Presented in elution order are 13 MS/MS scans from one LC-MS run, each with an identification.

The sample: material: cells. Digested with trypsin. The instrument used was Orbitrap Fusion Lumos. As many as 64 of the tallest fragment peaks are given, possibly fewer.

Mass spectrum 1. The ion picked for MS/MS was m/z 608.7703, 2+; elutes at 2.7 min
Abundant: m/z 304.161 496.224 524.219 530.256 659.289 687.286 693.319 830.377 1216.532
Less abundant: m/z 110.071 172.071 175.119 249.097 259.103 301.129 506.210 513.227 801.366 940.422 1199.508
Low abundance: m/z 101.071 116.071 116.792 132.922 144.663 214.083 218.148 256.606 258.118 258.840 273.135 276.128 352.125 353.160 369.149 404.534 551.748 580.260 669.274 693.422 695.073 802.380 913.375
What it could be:
1. GGGSQHYPEER, firm
Chemical formula: C50H73N17O19
Error: -0.7 ppm
Explained intensity: 88%
Observed mass: 1215.526 Da
Interpreted peaks:
- 175.12: y1
- 304.16: y2
- 530.26: y4
- 693.32: y5
- 830.38: y6
- 551.75: y9(2+)
- 580.26: y10(2+)
- 172.07: b3
- 259.10: b4
- 524.22: b6
- 687.29: b7
- 913.38: b9
- 513.23: y4-NH3
- 940.42: y7-H2O
- 369.15: b5-H2O
- 506.21: b6-H2O
- 669.27: b7-H2O
- 496.22: a6
- 659.29: a7
- 1216.53: parent
- 273.14: int HY-CO
- 301.13: int HY
- 101.07: immonium Q
- 110.07: immonium H

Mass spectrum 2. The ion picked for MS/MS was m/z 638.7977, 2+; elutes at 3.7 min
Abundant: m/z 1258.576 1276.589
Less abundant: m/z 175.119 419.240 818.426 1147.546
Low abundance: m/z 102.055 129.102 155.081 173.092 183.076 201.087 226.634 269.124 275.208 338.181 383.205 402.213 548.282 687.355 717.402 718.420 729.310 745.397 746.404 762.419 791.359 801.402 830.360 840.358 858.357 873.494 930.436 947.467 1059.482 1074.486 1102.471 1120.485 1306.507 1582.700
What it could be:
1. EAEENREPFR, firm
Chemical formula: C53H81N17O20
Error: -2.8 ppm
Explained intensity: 77%
Observed mass: 1275.581 Da
Interpreted peaks:
- 175.12: y1
- 419.24: y3
- 548.28: y4
- 818.43: y6
- 947.47: y7
- 1147.55: y9
- 201.09: b2
- 729.31: b6
- 858.36: b7
- 1102.47: b9
- 402.21: y3-NH3
- 687.36: y5-NH3
- 801.40: y6-NH3
- 930.44: y7-NH3
- 1059.48: y8-NH3
- 183.08: b2-H2O
- 102.06: a1
- 173.09: a2
- 830.36: a7
- 1074.49: a9
- 1276.59: parent
- 383.21: int REP

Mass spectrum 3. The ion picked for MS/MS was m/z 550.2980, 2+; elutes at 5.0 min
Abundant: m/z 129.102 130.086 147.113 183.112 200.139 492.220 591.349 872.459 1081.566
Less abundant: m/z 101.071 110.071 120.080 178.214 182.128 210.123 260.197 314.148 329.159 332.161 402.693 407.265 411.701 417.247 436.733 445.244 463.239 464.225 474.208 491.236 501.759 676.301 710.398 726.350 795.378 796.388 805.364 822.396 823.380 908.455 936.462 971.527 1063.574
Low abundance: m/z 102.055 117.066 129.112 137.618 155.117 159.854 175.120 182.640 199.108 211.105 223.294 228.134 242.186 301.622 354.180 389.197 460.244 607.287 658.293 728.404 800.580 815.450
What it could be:
1. QVGSHPSFLK, firm
Chemical formula: C50H78N14O14
Error: -0.7 ppm
Explained intensity: 57%
Observed mass: 1098.581 Da
Interpreted peaks:
- 147.11: y1
- 260.20: y2
- 407.27: y3
- 591.35: y5
- 728.40: y6
- 872.46: y8
- 436.73: y8(2+)
- 971.53: y9
- 228.13: b2
- 129.10: y1-H2O
- 130.09: y1-NH3
- 242.19: y2-H2O
- 710.40: y6-H2O
- 210.12: b2-H2O
- 211.11: b2-NH3
- 354.18: b4-H2O
- 491.24: b5-H2O
- 492.22: b5-NH3
- 676.30: b7-NH3
- 822.40: b8-H2O
- 823.38: b8-NH3
- 411.70: b8-H2O(2+)
- 936.46: b9-NH3
- 101.07: a1
- 200.14: a2
- 314.15: int PSF-H2O
- 332.16: int PSF
- 445.24: int PSFL
- 110.07: immonium H
- 120.08: immonium F

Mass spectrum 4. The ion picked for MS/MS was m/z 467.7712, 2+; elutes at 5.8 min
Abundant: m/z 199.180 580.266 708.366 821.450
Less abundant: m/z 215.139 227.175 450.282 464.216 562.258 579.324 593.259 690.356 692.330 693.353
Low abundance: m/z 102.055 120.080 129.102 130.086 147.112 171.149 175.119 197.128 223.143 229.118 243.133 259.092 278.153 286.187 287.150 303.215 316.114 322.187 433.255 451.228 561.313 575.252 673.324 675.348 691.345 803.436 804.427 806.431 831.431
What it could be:
1. ILEEFRK, firm
Chemical formula: C43H71N11O12
Error: -0.6 ppm
Explained intensity: 78%
Observed mass: 933.528 Da
Interpreted peaks:
- 147.11: y1
- 303.22: y2
- 450.28: y3
- 579.32: y4
- 708.37: y5
- 821.45: y6
- 227.18: b2
- 129.10: y1-H2O
- 130.09: y1-NH3
- 286.19: y2-NH3
- 433.26: y3-NH3
- 561.31: y4-H2O
- 690.36: y5-H2O
- 691.35: y5-NH3
- 803.44: y6-H2O
- 804.43: y6-NH3
- 199.18: a2
- 215.14: int LE-CO
- 243.13: int LE
- 259.09: int EE
- 562.26: int EEFR
- 102.06: immonium E
- 120.08: immonium F

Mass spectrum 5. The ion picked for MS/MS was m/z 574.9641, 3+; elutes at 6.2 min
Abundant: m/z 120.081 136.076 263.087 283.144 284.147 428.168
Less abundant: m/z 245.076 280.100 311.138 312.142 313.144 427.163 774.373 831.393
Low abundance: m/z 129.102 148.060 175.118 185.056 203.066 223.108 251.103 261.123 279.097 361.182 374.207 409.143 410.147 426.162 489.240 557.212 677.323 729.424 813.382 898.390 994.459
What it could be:
1. LNKPYIYGPTSQGER, good
Chemical formula: C77H119N21O24
Error: -1.9 ppm
Explained intensity: 14%
Observed mass: 1721.870 Da
Interpreted peaks:
- 175.12: y1
- 361.18: y3
- 489.24: y4
- 677.32: y6
- 774.37: y7
- 831.39: y8
- 994.46: y9
- 729.42: b6
- 813.38: y8-H2O
- 136.08: immonium Y

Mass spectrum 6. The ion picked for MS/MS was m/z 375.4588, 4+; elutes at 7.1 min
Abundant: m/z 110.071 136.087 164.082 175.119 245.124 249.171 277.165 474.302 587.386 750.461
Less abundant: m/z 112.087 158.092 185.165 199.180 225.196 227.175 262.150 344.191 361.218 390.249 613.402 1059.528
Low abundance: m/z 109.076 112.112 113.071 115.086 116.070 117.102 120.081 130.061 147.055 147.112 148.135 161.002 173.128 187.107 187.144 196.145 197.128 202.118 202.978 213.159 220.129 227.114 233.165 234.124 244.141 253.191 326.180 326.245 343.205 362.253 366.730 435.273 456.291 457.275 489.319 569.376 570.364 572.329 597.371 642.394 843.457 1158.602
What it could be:
1. VQLVTDRDHFIR, good
Chemical formula: C66H107N21O19
Error: +0.6 ppm
Explained intensity: 13%
Observed mass: 1497.806 Da
Interpreted peaks:
- 175.12: y1
- 435.27: y3
- 572.33: y4
- 843.46: y6
- 1059.53: y8
- 1158.60: y9
- 158.09: y1-NH3
- 110.07: immonium H
- 112.09: immonium R-NH3
- 120.08: immonium F

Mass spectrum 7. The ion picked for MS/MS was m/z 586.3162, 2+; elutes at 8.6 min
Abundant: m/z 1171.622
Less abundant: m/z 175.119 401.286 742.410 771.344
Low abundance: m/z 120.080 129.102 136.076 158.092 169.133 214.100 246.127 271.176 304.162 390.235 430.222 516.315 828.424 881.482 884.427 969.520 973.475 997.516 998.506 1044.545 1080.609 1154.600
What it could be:
1. C[Carbamidomethyl]LRPEDILR, firm
Chemical formula: C49H86N16O15S
Error: -0.1 ppm
Explained intensity: 87%
Observed mass: 1170.618 Da
Interpreted peaks:
- 175.12: y1
- 401.29: y3
- 516.32: y4
- 742.41: y6
- 430.22: b3
- 771.34: b6
- 884.43: b7
- 997.52: b8
- 158.09: y1-NH3
- 271.18: y2-NH3
- 881.48: y7-NH3
- 246.13: a2
- 969.52: a8
- 1171.62: parent

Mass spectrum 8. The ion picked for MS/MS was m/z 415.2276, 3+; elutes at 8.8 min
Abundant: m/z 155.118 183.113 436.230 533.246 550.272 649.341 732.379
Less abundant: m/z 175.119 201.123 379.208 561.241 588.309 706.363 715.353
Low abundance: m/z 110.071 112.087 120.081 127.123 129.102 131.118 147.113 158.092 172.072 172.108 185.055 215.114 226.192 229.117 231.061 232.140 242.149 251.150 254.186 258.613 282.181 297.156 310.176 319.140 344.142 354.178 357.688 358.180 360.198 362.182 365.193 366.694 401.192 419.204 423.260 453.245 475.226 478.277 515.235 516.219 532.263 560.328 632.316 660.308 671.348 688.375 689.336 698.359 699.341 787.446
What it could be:
1. LDDIVQHIYK, good
Chemical formula: C57H90N14O17
Error: +0.1 ppm
Explained intensity: 5%
Observed mass: 1242.661 Da
Interpreted peaks:
- 147.11: y1
- 310.18: y2
- 423.26: y3
- 560.33: y4
- 688.38: y5
- 787.45: y6
- 229.12: b2
- 344.14: b3
- 129.10: y1-H2O
- 671.35: y5-NH3
- 201.12: a2
- 110.07: immonium H

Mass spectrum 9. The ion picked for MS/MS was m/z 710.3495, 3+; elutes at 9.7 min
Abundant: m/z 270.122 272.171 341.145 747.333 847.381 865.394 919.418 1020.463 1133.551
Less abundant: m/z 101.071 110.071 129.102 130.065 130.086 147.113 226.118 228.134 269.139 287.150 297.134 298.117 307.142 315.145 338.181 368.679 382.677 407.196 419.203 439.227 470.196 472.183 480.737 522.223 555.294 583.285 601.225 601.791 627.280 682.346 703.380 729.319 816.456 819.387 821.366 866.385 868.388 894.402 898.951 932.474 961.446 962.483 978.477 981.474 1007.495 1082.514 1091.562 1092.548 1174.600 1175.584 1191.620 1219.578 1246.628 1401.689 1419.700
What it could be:
1. QWVSSGHTLLTATPQDMEK, firm
Chemical formula: C92H145N25O31S
Error: +0.4 ppm
Explained intensity: 54%
Observed mass: 2128.027 Da
Interpreted peaks:
- 147.11: y1
- 407.20: y3
- 522.22: y4
- 747.33: y6
- 919.42: y8
- 1020.46: y9
- 1133.55: y10
- 1246.63: y11
- 315.15: b2
- 555.29: b10(2+)
- 129.10: y1-H2O
- 130.09: y1-NH3
- 729.32: y6-H2O
- 898.95: y17-H2O(2+)
- 297.13: b2-H2O
- 298.12: b2-NH3
- 382.68: b7-H2O(2+)
- 865.39: b8-H2O
- 866.39: b8-NH3
- 978.48: b9-H2O
- 1091.56: b10-H2O
- 1092.55: b10-NH3
- 101.07: a1
- 287.15: a2
- 226.12: int PQ
- 341.15: int PQD
- 472.18: int PQDM
- 601.23: int PQDME
- 110.07: immonium H

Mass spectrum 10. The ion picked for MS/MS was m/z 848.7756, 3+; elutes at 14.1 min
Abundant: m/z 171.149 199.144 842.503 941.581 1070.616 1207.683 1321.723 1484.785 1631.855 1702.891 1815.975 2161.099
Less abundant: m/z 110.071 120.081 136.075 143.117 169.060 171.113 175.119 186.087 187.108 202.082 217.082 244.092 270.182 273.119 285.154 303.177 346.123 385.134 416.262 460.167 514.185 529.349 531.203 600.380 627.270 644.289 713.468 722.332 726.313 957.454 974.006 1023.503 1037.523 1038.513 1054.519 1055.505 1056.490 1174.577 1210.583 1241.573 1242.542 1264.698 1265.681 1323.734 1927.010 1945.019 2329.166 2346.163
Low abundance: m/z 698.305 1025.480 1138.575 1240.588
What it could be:
1. VVANSEEIAFYGGHEVELALLQR, firm
Chemical formula: C114H178N30O36
Error: +1.2 ppm
Explained intensity: 83%
Observed mass: 2543.305 Da
Interpreted peaks:
- 175.12: y1
- 303.18: y2
- 416.26: y3
- 529.35: y4
- 600.38: y5
- 713.47: y6
- 842.50: y7
- 941.58: y8
- 1070.62: y9
- 1207.68: y10
- 1264.70: y11
- 1321.72: y12
- 1484.79: y13
- 1631.86: y14
- 1702.89: y15
- 1815.98: y16
- 1945.02: y17
- 1037.52: y18(2+)
- 2161.10: y19
- 2346.16: y21
- 199.14: b2
- 270.18: b3
- 1927.01: y17-H2O
- 2329.17: y21-NH3
- 171.15: a2
- 143.12: int VA-CO
- 171.11: int VA
- 186.09: int AN
- 202.08: int NS
- 217.08: int SE
- 273.12: int ANS
- 285.15: int VAN
- 346.12: int SEE
- 460.17: int NSEE
- 110.07: immonium H
- 120.08: immonium F
- 136.08: immonium Y

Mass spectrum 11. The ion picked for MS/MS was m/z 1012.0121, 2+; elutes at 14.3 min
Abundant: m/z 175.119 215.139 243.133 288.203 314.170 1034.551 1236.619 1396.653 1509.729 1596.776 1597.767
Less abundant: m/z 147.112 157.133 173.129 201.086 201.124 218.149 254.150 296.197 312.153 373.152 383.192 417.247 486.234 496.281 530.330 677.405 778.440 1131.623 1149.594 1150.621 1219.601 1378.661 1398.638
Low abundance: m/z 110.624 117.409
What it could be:
1. IEAISLC[Carbamidomethyl]SDQQTFLEIR, firm
Chemical formula: C87H143N23O30S
Error: +0.2 ppm
Explained intensity: 84%
Observed mass: 2022.010 Da
Interpreted peaks:
- 175.12: y1
- 288.20: y2
- 417.25: y3
- 530.33: y4
- 677.41: y5
- 778.44: y6
- 1034.55: y8
- 1149.59: y9
- 1236.62: y10
- 1396.65: y11
- 1509.73: y12
- 1596.78: y13
- 243.13: b2
- 314.17: b3
- 1219.60: y10-NH3
- 1378.66: y11-H2O
- 496.28: b5-H2O
- 215.14: a2
- 173.13: int IS-CO
- 201.09: int EA
- 201.12: int IS
- 1597.77: y13 M+1

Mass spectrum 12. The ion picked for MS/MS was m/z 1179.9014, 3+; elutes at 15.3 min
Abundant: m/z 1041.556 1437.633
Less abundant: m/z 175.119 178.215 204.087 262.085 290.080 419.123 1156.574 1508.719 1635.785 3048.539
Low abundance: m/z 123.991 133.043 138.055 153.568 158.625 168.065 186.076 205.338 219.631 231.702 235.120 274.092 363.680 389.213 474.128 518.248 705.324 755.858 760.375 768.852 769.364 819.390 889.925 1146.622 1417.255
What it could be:
1. C[Carbamidomethyl]EEAGC[Carbamidomethyl]GGLLRPHVVWFGENLDPAILEEVDR, good
Chemical formula: C154H237N43O49S2
Error: +0.2 ppm
Explained intensity: 71%
Observed mass: 3536.682 Da
Interpreted peaks:
- 175.12: y1
- 389.21: y3
- 518.25: y4
- 760.38: y6
- 1041.56: y9
- 1156.57: y10
- 3048.54: y27
- 290.08: b2
- 419.12: b3
- 1437.63: b13
- 768.85: b14(2+)
- 1635.79: b15
- 133.04: a1
- 262.09: a2
- 235.12: int PH

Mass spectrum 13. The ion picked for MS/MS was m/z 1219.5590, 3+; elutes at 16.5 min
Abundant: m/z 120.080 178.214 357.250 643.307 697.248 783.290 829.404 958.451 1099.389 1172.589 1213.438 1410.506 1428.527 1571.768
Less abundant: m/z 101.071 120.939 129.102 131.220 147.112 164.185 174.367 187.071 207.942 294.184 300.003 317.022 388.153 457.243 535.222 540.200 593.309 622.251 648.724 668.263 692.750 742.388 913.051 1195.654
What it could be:
1. HDSAEQDNSDNNTIFVQGLGENVTIESVADYFK, good
Chemical formula: C156H234N42O60
Error: +0.0 ppm
Explained intensity: 66%
Observed mass: 3655.655 Da
Interpreted peaks:
- 147.11: y1
- 294.18: y2
- 457.24: y3
- 643.31: y5
- 742.39: y6
- 829.40: y7
- 958.45: y8
- 1172.59: y10
- 1571.77: y14
- 540.20: b5
- 668.26: b6
- 783.29: b7
- 1099.39: b10
- 1213.44: b11
- 1428.53: b13
- 129.10: y1-H2O
- 1410.51: b13-H2O
- 187.07: int GE
- 101.07: immonium Q
- 120.08: immonium F